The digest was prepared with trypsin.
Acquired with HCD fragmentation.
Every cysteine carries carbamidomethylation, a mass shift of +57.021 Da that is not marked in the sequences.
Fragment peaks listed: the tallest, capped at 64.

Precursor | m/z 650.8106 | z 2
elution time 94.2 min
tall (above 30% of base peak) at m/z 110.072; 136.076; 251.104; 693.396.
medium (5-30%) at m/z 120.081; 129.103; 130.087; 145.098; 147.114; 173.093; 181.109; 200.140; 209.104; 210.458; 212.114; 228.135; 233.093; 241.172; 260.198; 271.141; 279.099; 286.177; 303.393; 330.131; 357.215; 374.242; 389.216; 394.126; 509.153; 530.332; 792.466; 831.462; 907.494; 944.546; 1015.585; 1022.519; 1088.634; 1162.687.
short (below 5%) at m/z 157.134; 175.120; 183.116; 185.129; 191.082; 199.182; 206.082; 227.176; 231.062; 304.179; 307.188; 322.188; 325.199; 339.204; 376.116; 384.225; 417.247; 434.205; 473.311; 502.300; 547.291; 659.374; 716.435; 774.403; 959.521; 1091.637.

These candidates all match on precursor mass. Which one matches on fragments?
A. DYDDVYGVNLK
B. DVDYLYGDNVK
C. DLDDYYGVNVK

Final answer: A, DYDDVYGVNLK. Counting the matched b and y ions gives 12 for A, 2 for B and 1 for C.

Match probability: 99%
Explained peaks: {"y1": 147.114, "y2": 260.198, "y3": 374.242, "y4": 473.311, "y5": 530.332, "y6": 693.396, "y7": 792.466, "y8": 907.494, "y9": 1022.519, "b2": 279.099, "b3": 394.126, "b4": 509.153, "y1-H2O": 129.103, "y1-NH3": 130.087, "y3-NH3": 357.215, "b3-H2O": 376.116, "a2": 251.104, "internal NL-CO": 200.140, "internal NL": 228.135, "internal DD": 231.062, "internal GVN": 271.141, "internal DDV": 330.131, "internal GVNL": 384.225, "internal YGVN": 434.205, "imm. Y": 136.076}